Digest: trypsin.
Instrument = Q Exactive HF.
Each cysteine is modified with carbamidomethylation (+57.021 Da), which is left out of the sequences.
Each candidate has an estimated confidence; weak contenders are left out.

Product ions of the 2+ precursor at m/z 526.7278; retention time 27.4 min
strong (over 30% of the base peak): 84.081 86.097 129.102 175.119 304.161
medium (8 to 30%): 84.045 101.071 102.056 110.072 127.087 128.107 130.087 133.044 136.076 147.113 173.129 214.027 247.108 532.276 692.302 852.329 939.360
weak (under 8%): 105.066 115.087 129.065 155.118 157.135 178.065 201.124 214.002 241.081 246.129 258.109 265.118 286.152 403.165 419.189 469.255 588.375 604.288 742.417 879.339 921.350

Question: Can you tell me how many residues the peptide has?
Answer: The peptide has 8 residues.

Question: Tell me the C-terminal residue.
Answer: R, that is, arginine.

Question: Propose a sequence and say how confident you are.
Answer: LSCCIDER 99%

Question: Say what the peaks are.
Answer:
Imm-E-H2O	84.045
Imm-L/I	86.097
Imm-E	102.056
Imm-C(cam)	133.044
a2	173.129
y1	175.119
b2	201.124
y2-H2O	286.152
y2	304.161
y3	419.189
y4	532.276
y5	692.302
y6	852.329
y7-H2O	921.350
y7	939.360

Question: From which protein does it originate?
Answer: RWD domain-containing protein (DPMN_053337, A0A9D4CN51), residues 115 to 122 (not unique: other genes encoding it, 1).

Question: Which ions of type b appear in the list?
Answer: b2.